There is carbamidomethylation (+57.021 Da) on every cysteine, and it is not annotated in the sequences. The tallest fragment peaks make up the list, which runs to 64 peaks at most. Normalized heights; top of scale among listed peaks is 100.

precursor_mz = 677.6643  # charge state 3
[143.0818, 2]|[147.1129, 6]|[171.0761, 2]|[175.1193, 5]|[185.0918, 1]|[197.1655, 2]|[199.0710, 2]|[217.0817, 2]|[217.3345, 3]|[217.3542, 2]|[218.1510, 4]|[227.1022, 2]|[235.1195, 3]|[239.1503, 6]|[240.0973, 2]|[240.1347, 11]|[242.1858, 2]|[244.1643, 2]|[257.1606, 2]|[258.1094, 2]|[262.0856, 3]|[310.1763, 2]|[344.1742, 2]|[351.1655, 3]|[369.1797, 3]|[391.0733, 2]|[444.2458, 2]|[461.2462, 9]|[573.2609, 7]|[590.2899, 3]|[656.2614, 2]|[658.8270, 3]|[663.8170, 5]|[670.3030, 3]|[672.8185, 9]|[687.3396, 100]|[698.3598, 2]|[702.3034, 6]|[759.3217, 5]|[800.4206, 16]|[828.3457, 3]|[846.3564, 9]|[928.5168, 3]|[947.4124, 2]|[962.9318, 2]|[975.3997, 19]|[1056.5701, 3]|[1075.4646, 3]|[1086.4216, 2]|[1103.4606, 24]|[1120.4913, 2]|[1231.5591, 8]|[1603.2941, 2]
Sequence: [+27.9949]-KATEDEGSEQKIPEATNR (confidence 55%); else KAT[+27.9949]EDEGSEQKIPEATNR (confidence 30%)
Protein: Antithrombin-III (SERPINC1, P01008)
Organism: Homo sapiens
Precursor neutral mass: 2029.971 Da
Assignments for the first candidate:
[143.0818, 2] "none"|[147.1129, 6] "none"|[171.0761, 2] "none"|[175.1193, 5] "y(1)"|[185.0918, 1] "none"|[197.1655, 2] "none"|[199.0710, 2] "int. SE-H2O"|[217.0817, 2] "int. SE"|[217.3345, 3] "none"|[217.3542, 2] "none"|[218.1510, 4] "none"|[227.1022, 2] "int. PE"|[235.1195, 3] "none"|[239.1503, 6] "none"|[240.0973, 2] "int. EQ-H2O"|[240.1347, 11] "none"|[242.1858, 2] "int. KI"|[244.1643, 2] "none"|[257.1606, 2] "int. QK"|[258.1094, 2] "int. EQ"|[262.0856, 3] "none"|[310.1763, 2] "none"|[344.1742, 2] "y(6) 2+"|[351.1655, 3] "none"|[369.1797, 3] "none"|[391.0733, 2] "none"|[444.2458, 2] "none"|[461.2462, 9] "y(4)"|[573.2609, 7] "b(5)"|[590.2899, 3] "y(5)"|[656.2614, 2] "none"|[658.8270, 3] "none"|[663.8170, 5] "b(12)-H2O 2+"|[670.3030, 3] "y(6)-NH3"|[672.8185, 9] "b(12) 2+"|[687.3396, 100] "y(6)"|[698.3598, 2] "none"|[702.3034, 6] "b(6)"|[759.3217, 5] "b(7)"|[800.4206, 16] "y(7)"|[828.3457, 3] "b(8)-H2O"|[846.3564, 9] "b(8)"|[928.5168, 3] "y(8)"|[947.4124, 2] "none"|[962.9318, 2] "none"|[975.3997, 19] "b(9)"|[1056.5701, 3] "y(9)"|[1075.4646, 3] "none"|[1086.4216, 2] "b(10)-NH3"|[1103.4606, 24] "b(10)"|[1120.4913, 2] "none"|[1231.5591, 8] "b(11)"|[1603.2941, 2] "none"

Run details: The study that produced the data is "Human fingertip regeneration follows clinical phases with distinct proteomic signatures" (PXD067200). The origin of the sample is Homo sapiens. Sample conditions: material: wound fluid; clinical group: fingertip amputation wound; treatment: silicone finger cap. Enzyme: trypsin. The instrument used was Q Exactive HF.